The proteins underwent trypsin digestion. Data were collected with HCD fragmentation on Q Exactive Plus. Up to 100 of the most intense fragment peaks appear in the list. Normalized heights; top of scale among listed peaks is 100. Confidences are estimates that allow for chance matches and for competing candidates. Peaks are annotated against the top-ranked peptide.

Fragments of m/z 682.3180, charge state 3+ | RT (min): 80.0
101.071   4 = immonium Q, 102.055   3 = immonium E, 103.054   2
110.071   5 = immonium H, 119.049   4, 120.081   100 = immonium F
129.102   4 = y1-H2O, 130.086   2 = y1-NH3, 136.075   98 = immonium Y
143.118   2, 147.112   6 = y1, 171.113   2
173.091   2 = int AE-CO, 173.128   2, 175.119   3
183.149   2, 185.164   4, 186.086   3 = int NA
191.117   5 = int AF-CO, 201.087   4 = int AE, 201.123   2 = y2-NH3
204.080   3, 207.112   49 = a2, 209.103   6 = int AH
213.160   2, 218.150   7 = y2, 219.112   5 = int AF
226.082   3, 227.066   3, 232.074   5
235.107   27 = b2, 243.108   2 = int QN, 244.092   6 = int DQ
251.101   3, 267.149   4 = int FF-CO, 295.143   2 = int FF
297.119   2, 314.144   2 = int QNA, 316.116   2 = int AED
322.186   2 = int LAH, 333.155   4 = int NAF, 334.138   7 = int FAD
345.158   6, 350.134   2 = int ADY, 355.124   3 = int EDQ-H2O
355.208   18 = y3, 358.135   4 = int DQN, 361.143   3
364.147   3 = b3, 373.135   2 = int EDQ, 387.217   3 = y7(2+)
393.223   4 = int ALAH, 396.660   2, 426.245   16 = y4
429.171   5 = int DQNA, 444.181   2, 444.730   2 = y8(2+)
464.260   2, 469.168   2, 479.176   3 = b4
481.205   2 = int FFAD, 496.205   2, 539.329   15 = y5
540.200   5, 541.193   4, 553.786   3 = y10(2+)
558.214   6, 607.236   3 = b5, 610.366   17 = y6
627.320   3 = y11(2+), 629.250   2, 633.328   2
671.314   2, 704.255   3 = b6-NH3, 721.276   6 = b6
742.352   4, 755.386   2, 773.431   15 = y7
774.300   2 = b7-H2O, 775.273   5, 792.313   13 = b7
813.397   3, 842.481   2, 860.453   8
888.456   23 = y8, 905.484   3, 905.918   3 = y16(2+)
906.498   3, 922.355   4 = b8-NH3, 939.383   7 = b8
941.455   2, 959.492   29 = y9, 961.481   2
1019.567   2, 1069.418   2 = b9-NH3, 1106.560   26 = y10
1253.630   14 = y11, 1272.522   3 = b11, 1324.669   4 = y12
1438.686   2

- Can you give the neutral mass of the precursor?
  The m/z less the proton mass (1.00728), all multiplied by 3, is 2043.932 Da.

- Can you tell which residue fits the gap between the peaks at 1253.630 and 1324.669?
  A difference of 71.039 is observed; it matches alanine (A), residue mass 71.037.

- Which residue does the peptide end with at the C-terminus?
  K = lysine.

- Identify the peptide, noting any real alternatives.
  YAEDQNAFFADYALAHAK, probability 0.99

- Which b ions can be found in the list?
  b2, b3, b4, b5, b6, b7, b8 and b11.

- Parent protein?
  Plant heme peroxidase family profile domain-containing protein (AXG93_4697s1380, A0A176VQC6), residues 514 to 531.

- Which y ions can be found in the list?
  y1, y2, y3, y4, y5, y6, y7, y8, y9, y10, y11, y12 and y16.

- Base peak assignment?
  The peak at m/z 120.081 comes from immonium F, that is, the immonium ion of phenylalanine.